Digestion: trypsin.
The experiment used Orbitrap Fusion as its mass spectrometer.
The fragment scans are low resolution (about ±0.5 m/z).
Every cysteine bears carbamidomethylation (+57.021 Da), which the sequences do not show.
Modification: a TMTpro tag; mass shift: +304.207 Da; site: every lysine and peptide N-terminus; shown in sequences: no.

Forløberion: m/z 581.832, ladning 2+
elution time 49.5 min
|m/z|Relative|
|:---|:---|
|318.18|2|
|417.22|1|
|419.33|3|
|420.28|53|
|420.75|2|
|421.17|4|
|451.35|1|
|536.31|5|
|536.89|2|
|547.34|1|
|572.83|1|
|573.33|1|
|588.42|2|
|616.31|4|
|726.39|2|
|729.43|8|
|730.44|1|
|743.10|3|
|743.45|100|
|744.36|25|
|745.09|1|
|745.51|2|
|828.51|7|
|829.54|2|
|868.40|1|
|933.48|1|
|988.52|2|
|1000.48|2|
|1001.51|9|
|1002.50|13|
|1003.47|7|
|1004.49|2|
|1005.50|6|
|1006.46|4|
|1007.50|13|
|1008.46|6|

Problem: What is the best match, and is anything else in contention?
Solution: DPVLVCR [very high, 99%]

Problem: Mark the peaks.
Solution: y6 743.45 | b1 420.28 | y6 M+1 744.36 | b4 729.43 | b5 828.51 | b3 616.31 | b6 988.52 | b5 M+1 829.54 | b4 M+1 730.44